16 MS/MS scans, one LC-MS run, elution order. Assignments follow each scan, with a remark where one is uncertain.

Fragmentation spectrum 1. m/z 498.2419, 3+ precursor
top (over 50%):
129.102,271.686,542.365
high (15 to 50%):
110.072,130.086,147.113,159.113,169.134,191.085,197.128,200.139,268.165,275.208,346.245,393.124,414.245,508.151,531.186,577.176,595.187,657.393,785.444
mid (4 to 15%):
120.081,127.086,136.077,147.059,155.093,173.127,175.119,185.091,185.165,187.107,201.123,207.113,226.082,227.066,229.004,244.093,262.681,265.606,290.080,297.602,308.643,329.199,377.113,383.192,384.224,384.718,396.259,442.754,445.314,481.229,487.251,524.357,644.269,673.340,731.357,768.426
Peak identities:
147.113 → y1 +K
275.208 → y2 +K
346.245 → y3 +A
445.314 → y4 +V
542.365 → y5 +P
271.686 → y5²⁺
657.393 → y6 +D
329.199 → y6²⁺
785.444 → y7 +Q
393.124 → b3 +[Carbamyl]-M[Oxidation]AM
508.151 → b4 +D
595.187 → b5 +S
129.102 → y1-H2O
130.086 → y1-NH3
768.426 → y7-NH3
384.224 → y7-H2O²⁺
384.718 → y7-NH3²⁺
531.186 → b5-CH4SO
577.176 → b5-H2O
644.269 → b6-CH4SO
169.134 → PV-CO internal
173.127 → SL-CO internal
197.128 → PV internal
200.139 → AK internal
201.123 → SL internal
244.093 → QD internal
268.165 → PVA internal
383.192 → DPVA internal
396.259 → PVAK internal
What it could be:
  [Carbamyl]-M[Oxidation]AMDSLQDPVAKK - tentative
  [Carbamyl]-MAM[Oxidation]DSLQDPVAKK - speculative
Localization is not certain.
Precursor neutral mass: 1491.704 Da

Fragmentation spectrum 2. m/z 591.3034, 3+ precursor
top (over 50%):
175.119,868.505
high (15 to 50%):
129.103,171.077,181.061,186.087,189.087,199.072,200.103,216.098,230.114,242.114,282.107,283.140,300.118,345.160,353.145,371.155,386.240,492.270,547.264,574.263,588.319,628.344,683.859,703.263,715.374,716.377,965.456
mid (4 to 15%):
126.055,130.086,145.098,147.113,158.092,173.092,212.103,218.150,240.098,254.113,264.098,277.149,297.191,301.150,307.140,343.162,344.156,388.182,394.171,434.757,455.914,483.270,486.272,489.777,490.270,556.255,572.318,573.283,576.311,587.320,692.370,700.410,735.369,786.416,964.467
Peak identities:
147.113 → y1 +K
218.150 → y2 +A
145.098 → y3²⁺ +A
386.240 → y4 +P
572.318 → y5 +W
700.410 → y6 +K
868.505 → y8 +PA
434.757 → y8²⁺
628.344 → y12²⁺
692.370 → y13²⁺ +Q
129.103 → y1-H2O
130.086 → y1-NH3
490.270 → y9-NH3²⁺
576.311 → y11-NH3²⁺
683.859 → y13-NH3²⁺
199.072 → b2-H2O
300.118 → b3-H2O
371.155 → b4-H2O
189.087 → a2
283.140 → TAQ-H2O internal
297.191 → PAK internal
301.150 → TAQ internal
388.182 → STAQ internal
483.270 → PAKW internal
What it could be:
  ESTAQSTAQPAKWPAAK - firm
Bond coverage: 9 of 16
Precursor neutral mass: 1770.888 Da

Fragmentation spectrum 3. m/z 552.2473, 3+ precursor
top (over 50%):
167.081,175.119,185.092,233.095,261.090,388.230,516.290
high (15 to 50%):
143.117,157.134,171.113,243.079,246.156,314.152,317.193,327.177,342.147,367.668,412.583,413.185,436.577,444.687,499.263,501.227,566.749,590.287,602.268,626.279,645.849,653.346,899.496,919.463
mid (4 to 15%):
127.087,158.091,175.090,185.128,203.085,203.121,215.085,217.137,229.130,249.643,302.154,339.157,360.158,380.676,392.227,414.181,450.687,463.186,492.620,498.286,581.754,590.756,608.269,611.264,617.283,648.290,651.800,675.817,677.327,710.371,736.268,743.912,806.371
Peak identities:
175.119 → y1 +R
246.156 → y2 +A
317.193 → y3 +A
388.230 → y4 +A
516.290 → y5 +Q
653.346 → y6 +H
327.177 → y6²⁺
648.290 → y12²⁺
261.090 → b2 +EM
360.158 → b3 +V
158.091 → y1-NH3
229.130 → y2-NH3
499.263 → y5-NH3
243.079 → b2-H2O
342.147 → b3-H2O
413.185 → b4-H2O
233.095 → a2
143.117 → VA-CO internal
171.113 → VA internal
175.090 → AM-CO internal
203.085 → AM internal
302.154 → MVA internal
What it could be:
  EMVAMLSDTHQAAAR with an aluminium ion in place of three protons (+23.958 Da); the site is not settled - good
Precursor neutral mass: 1653.720 Da

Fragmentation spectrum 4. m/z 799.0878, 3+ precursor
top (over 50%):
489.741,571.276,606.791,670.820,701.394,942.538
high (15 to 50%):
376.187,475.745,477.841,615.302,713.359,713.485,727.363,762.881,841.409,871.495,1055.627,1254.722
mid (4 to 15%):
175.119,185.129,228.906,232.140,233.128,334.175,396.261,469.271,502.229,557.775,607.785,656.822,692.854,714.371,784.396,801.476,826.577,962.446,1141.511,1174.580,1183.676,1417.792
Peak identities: nothing assigned
What it could be: no reliable match
Precursor neutral mass: 2394.242 Da

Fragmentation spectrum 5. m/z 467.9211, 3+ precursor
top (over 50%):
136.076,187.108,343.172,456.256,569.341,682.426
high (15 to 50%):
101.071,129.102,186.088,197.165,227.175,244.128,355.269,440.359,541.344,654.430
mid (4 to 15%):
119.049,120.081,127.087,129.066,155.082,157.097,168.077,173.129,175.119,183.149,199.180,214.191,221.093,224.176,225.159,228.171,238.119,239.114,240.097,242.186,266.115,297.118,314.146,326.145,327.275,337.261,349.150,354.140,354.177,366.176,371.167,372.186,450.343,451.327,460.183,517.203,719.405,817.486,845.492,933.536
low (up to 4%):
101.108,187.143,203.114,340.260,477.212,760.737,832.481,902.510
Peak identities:
187.108 → y2 +PA
244.128 → y3 +G
372.186 → y4 +Q
343.172 → b3 +RAD
456.256 → b4 +I
569.341 → b5 +L
682.426 → b6 +L
845.492 → b7 +Y
902.510 → b8 +G
354.177 → y4-H2O
326.145 → b3-NH3
541.344 → a5
654.430 → a6
127.087 → GP-CO internal
155.082 → GP internal
186.088 → GQ internal
199.180 → IL-CO internal
221.093 → YG internal
227.175 → IL internal
314.146 → GQQ internal
340.260 → ILL internal
349.150 → YGQ internal
371.167 → GQQG internal
477.212 → YGQQ internal
101.071 → Imm-Q
136.076 → Imm-Y
What it could be:
  RADILLYGQQGPA - firm
Bond coverage: 9 of 12
Precursor neutral mass: 1400.741 Da

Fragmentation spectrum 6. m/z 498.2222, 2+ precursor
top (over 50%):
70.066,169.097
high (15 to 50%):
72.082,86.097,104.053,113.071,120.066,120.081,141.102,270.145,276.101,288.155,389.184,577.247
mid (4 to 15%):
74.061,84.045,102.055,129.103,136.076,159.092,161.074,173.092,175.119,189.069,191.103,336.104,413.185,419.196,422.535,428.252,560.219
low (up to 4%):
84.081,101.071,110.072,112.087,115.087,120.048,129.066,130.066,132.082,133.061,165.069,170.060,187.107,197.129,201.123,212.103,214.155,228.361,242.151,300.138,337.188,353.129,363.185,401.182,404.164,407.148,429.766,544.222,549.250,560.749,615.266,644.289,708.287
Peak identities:
120.066 → y1 +T
191.103 → y2 +A
288.155 → y3 +P
419.196 → y4 +M
189.069 → b2 +GM
336.104 → b3 +M[Oxidation]
577.247 → b5 +QL
708.287 → b6 +M
102.055 → y1-H2O
173.092 → y2-H2O
270.145 → y3-H2O
401.182 → y4-H2O
560.219 → b5-NH3
644.289 → b6-CH4SO
161.074 → a2
549.250 → a5
141.102 → PA-CO internal
169.097 → PA internal
214.155 → QL-CO internal
242.151 → QL internal
276.101 → M[Oxidation]Q internal
300.138 → MPA internal
389.184 → M[Oxidation]QL internal
70.066 → Imm-P
74.061 → Imm-T
84.045 → Imm-Q-NH3
86.097 → Imm-L/I
101.071 → Imm-Q
104.053 → Imm-M
What it could be:
  GMM[Oxidation]QLMPAT - good
Bond coverage: 6 of 8
Precursor neutral mass: 994.430 Da

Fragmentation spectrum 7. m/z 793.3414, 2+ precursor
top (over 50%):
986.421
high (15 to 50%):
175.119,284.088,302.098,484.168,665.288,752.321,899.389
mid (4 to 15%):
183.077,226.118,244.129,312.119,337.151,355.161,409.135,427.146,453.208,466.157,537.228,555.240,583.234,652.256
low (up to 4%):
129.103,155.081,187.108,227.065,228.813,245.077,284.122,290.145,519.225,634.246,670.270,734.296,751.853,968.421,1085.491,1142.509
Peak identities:
175.119 → y1 +R
290.145 → y2 +D
453.208 → y3 +Y
665.288 → y5 +PD
752.321 → y6 +S
899.389 → y7 +F
986.421 → y8 +S
1085.491 → y9 +V
1142.509 → y10 +G
183.077 → b2-NH3
312.119 → b3-NH3
427.146 → b4-NH3
484.168 → b5-NH3
583.234 → b6-NH3
670.270 → b7-NH3
187.108 → VS internal
226.118 → GVS-H2O internal
227.065 → ED-H2O internal
244.129 → GVS internal
245.077 → ED internal
284.088 → EDG-H2O internal
302.098 → EDG internal
What it could be:
  QAEDGVSFSPDYDR - firm
Bond coverage: 9 of 13
Precursor neutral mass: 1584.668 Da

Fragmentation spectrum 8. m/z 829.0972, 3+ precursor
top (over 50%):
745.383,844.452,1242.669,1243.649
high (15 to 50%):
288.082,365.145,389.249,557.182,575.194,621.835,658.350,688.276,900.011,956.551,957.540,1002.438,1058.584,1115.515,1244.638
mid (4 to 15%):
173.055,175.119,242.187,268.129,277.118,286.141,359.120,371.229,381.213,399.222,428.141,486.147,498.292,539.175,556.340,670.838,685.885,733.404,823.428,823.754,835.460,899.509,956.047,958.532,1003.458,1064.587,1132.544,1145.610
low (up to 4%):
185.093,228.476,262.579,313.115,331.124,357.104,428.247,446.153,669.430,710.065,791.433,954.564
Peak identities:
175.119 → y1 +R
389.249 → y3 +TI
658.350 → y6 +PGD
745.383 → y7 +S
844.452 → y8 +V
957.540 → y9 +L
1058.584 → y10 +T
1145.610 → y11 +S
1242.669 → y12 +P
621.835 → y12²⁺
685.885 → y13²⁺ +K
835.460 → y16²⁺ +GEL
899.509 → y17²⁺ +K
956.047 → y18²⁺ +I
733.404 → y21³⁺ +ASE
173.055 → b2 +N[Deamidated]G
288.082 → b3 +D
359.120 → b4 +A
446.153 → b5 +S
575.194 → b6 +E
688.276 → b7 +I
1002.438 → b10 +KGE
1115.515 → b11 +L
670.838 → b13²⁺ +KP
428.141 → b5-H2O
557.182 → b6-H2O
331.124 → a4
823.428 → parent-NH3³⁺
185.093 → PS internal
242.187 → IK internal
268.129 → PST-H2O internal
286.141 → PST internal
371.229 → EIK internal
399.222 → PSTL internal
428.247 → EIKG internal
498.292 → PSTLV internal
900.011 → y17²⁺ isotope
What it could be:
  N[Deamidated]GDASEIKGELKPSTLVSPGDTIR - firm
Bond coverage: 18 of 23
Precursor neutral mass: 2484.270 Da

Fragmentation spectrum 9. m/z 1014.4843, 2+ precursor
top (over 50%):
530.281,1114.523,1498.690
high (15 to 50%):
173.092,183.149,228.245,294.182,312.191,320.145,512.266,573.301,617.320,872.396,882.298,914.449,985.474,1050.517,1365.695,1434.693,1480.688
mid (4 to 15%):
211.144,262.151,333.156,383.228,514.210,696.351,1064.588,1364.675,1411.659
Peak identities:
320.145 → y3 +TAE
530.281 → y5 +PL
617.320 → y6 +S
914.449 → y9 +PEA
872.396 → b8
985.474 → b9 +I
1114.523 → b10 +E
1411.659 → b13 +PEA
1498.690 → b14 +S
1434.693 → b14-CH4SO
1480.688 → b14-H2O
173.092 → TA internal
183.149 → PL-CO internal
211.144 → PL internal
294.182 → PLT-H2O internal
312.191 → PLT internal
383.228 → PLTA internal
What it could be:
  GERDPM[Oxidation]AVIEPEASPLTAE - good
  GERDP[Oxidation]MAVIEPEASPLTAE - speculative
Localization is not certain.
Bond coverage: 6 of 18
Precursor neutral mass: 2026.954 Da

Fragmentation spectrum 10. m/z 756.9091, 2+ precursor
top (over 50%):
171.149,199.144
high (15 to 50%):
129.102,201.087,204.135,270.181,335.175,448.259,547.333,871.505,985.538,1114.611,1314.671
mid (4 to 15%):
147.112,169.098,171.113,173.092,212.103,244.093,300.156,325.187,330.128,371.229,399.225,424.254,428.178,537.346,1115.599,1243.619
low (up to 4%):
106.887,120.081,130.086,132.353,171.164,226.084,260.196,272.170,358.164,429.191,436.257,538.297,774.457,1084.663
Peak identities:
147.112 → y1 +K
204.135 → y2 +G
335.175 → y3 +M
448.259 → y4 +L
547.333 → y5 +V
774.457 → y7 +NL
871.505 → y8 +P
436.257 → y8²⁺
1314.671 → y12
199.144 → b2 +VV
270.181 → b3 +A
399.225 → b4 +E
129.102 → y1-H2O
130.086 → y1-NH3
171.149 → a2
371.229 → a4
171.113 → VA internal
173.092 → AE-CO internal
201.087 → AE internal
212.103 → NP internal
226.084 → EN-H2O internal
244.093 → EN internal
300.156 → VAE internal
325.187 → PNL internal
330.128 → AEE internal
424.254 → PNLV internal
What it could be:
  VVAEENPNLVLMGK - firm
Bond coverage: 10 of 13
Precursor neutral mass: 1511.804 Da

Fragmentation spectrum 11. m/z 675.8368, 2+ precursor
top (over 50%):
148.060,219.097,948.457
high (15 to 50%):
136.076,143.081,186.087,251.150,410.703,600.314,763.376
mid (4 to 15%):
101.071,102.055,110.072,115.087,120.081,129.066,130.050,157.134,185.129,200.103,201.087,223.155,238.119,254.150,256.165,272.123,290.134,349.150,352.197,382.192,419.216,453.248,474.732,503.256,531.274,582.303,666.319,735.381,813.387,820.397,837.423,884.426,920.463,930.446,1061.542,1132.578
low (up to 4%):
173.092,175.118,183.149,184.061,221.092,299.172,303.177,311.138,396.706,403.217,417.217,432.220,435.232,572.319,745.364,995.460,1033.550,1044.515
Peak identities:
148.060 → y1 +E
219.097 → y2 +A
290.134 → y3 +A
403.217 → y4 +L
531.274 → y5 +Q
251.150 → b2 +HI
352.197 → b3 +T
453.248 → b4 +T
600.314 → b5 +F
763.376 → b6 +Y
382.192 → b6²⁺
820.397 → b7 +G
410.703 → b7²⁺
948.457 → b8 +Q
474.732 → b8²⁺
1061.542 → b9 +L
1132.578 → b10 +A
130.050 → y1-H2O
201.087 → y2-H2O
272.123 → y3-H2O
435.232 → b4-H2O
582.303 → b5-H2O
745.364 → b6-H2O
930.446 → b8-H2O
1044.515 → b9-NH3
223.155 → a2
572.319 → a5
735.381 → a6
920.463 → a8
1033.550 → a9
115.087 → AA-CO internal
143.081 → AA internal
157.134 → LA-CO internal
185.129 → LA internal
186.087 → GQ internal
221.092 → YG internal
256.165 → LAA internal
299.172 → GQL internal
311.138 → FY internal
349.150 → YGQ internal
101.071 → Imm-Q
102.055 → Imm-E
110.072 → Imm-H
120.081 → Imm-F
136.076 → Imm-Y
What it could be:
  HITTFYGQLAAE - firm
Bond coverage: 10 of 11
Precursor neutral mass: 1349.659 Da

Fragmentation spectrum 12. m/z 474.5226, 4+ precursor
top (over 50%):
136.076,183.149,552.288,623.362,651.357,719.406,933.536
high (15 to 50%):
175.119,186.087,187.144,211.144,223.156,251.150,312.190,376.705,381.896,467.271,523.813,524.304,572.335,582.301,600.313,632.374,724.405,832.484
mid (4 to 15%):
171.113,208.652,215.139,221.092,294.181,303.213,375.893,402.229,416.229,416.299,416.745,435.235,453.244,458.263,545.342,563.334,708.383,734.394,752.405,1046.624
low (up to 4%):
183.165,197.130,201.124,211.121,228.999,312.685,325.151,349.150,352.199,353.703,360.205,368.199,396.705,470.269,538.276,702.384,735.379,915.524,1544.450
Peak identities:
175.119 → y1 +R
303.213 → y2 +K
416.299 → y3 +L
208.652 → y3²⁺
545.342 → y4 +E
632.374 → y5 +S
719.406 → y6 +S
360.205 → y6²⁺
832.484 → y7 +L
416.745 → y7²⁺
933.536 → y8 +T
467.271 → y8²⁺
1046.624 → y9 +L
523.813 → y9²⁺
572.335 → y10²⁺ +P
381.896 → y10³⁺
552.288 → b6
651.357 → b7 +V
752.405 → b8 +T
376.705 → b8²⁺
702.384 → y6-NH3
915.524 → y8-H2O
458.263 → y8-H2O²⁺
563.334 → y10-H2O²⁺
211.121 → b2-NH3
734.394 → b8-H2O
735.379 → b8-NH3
368.199 → b8-NH3²⁺
416.229 → b9-H2O²⁺
623.362 → a7
724.405 → a8
470.269 → parent-NH3⁴⁺
183.149 → PL-CO internal
187.144 → LT-CO internal
197.130 → LT-H2O internal
201.124 → VT internal
211.144 → PL internal
215.139 → LT internal
294.181 → TPL-H2O internal
312.190 → TPL internal
325.151 → LN[Ammonia-loss]GG internal
What it could be:
  ARLN[Ammonia-loss]GGVTPLTLSSELKR - fair
Precursor neutral mass: 1894.061 Da

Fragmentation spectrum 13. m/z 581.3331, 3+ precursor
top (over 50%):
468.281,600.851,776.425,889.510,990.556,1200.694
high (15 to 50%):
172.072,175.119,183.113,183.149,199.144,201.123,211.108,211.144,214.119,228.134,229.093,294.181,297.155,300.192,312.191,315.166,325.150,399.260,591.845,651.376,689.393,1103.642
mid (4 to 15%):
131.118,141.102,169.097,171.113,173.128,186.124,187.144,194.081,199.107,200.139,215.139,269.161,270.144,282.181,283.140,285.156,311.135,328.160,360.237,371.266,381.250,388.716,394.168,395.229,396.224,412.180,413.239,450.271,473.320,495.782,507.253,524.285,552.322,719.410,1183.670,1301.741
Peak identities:
175.119 → y1 +R
360.237 → y2 +K[Carbamidomethyl]
473.320 → y3 +L
689.393 → y5 +SE
776.425 → y6 +S
388.716 → y6²⁺
889.510 → y7 +L
990.556 → y8 +T
495.782 → y8²⁺
1103.642 → y9 +L
552.322 → y9²⁺
1200.694 → y10 +P
600.851 → y10²⁺
1301.741 → y11 +T
651.376 → y11²⁺
228.134 → b2 +LN
285.156 → b3 +G
1183.670 → y10-NH3
591.845 → y10-H2O²⁺
211.108 → b2-NH3
325.150 → b4-NH3
524.285 → b6-H2O
200.139 → a2
171.113 → TP-CO internal
172.072 → NG internal
173.128 → VT-CO internal
183.113 → VT-H2O internal
183.149 → PL-CO internal
187.144 → LT-CO internal
199.107 → TP internal
201.123 → VT internal
211.144 → PL internal
214.119 → GGV internal
215.139 → LT internal
229.093 → NGG internal
294.181 → TPL-H2O internal
312.191 → TPL internal
315.166 → GGVT internal
328.160 → NGGV internal
413.239 → TPLT internal
What it could be:
  LNGGVTPLTLSSELK[Carbamidomethyl]R - fair
Precursor neutral mass: 1740.977 Da

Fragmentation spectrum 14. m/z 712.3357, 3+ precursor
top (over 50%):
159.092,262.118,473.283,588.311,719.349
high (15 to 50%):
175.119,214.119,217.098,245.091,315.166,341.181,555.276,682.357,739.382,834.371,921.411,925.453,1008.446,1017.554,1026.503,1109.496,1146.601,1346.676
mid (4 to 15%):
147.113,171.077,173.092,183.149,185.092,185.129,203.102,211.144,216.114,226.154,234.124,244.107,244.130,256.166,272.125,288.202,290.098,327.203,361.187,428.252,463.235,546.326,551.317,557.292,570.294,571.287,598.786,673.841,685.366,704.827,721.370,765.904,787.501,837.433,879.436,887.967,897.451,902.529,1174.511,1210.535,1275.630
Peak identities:
175.119 → y1 +R
288.202 → y2 +I
473.283 → y4 +GQ
588.311 → y5 +N[Deamidated]
719.349 → y6 +M
834.371 → y7 +D
921.411 → y8 +S
1008.446 → y9 +S
1109.496 → y10 +T
1210.535 → y11 +T
226.154 → b2 +KP
341.181 → b3 +D
551.317 → b5 +PL
682.357 → b6 +M
739.382 → b7 +G
925.453 → b8 +W
463.235 → b8²⁺
1026.503 → b9 +T
571.287 → y5-NH3
721.370 → b7-H2O
361.187 → b7-H2O²⁺
555.276 → b10-H2O²⁺
598.786 → b11-H2O²⁺
183.149 → PL-CO internal
185.092 → TT-H2O internal
203.102 → TT internal
211.144 → PL internal
216.114 → GW-CO internal
244.107 → GW internal
290.098 → SSD internal
159.092 → Imm-W
What it could be:
  KPDPLMGWTTSSDMN[Deamidated]GQIR - firm
Bond coverage: 15 of 18
Precursor neutral mass: 2133.985 Da

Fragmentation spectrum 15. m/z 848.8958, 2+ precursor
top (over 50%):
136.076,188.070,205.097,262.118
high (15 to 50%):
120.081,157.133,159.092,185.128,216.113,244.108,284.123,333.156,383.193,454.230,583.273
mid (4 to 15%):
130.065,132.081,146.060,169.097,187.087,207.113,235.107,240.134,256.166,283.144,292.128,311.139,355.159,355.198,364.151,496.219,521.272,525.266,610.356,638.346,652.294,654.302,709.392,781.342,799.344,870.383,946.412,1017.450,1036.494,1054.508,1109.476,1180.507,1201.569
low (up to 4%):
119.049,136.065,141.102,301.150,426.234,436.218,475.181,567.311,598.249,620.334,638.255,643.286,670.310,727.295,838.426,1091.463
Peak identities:
205.097 → y1 +W
262.118 → y2 +G
333.156 → y3 +A
496.219 → y4 +Y
643.286 → y5 +F
185.128 → b2 +AL
256.166 → b3 +A
638.346 → b7
709.392 → b8 +A
838.426 → b9 +E
1054.508 → b11 +SE
1201.569 → b12 +F
187.087 → y1-H2O
244.108 → y2-H2O
521.272 → b6-H2O
620.334 → b7-H2O
1036.494 → b11-H2O
157.133 → a2
610.356 → a7
141.102 → AP-CO internal
169.097 → AP internal
207.113 → YA-CO internal
235.107 → YA internal
240.134 → APA internal
283.144 → FY-CO internal
284.123 → PAD internal
292.128 → YAG internal
311.139 → FY internal
355.159 → APAD internal
364.151 → SEF internal
383.193 → PADV internal
454.230 → PADVA internal
583.273 → PADVAE internal
120.081 → Imm-F
136.076 → Imm-Y
159.092 → Imm-W
What it could be:
  ALAPADVAESEFYAGW - firm
Bond coverage: 10 of 15
Precursor neutral mass: 1695.777 Da

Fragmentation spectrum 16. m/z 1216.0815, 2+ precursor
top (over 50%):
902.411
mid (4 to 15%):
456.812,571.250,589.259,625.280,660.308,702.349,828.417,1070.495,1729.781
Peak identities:
902.411 → y9
1070.495 → y11 +PA
1729.781 → y17
589.259 → b6
702.349 → b7 +L
571.250 → b6-H2O
625.280 → PPTEEA internal
What it could be:
  GMDTLALPMVANFPAPPTEEASTA - tentative
Precursor neutral mass: 2430.148 Da

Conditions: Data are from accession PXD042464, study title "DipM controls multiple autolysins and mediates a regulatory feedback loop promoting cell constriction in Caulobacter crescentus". Biological source: Caulobacter vibrioides. Recorded for this sample: strain: NA1000 derivative; material: cells; extract: anti-FLAG co-immunoprecipitation after formaldehyde crosslinking. Digestion was done with trypsin. Note that the data were acquired on Q Exactive Plus with HCD fragmentation.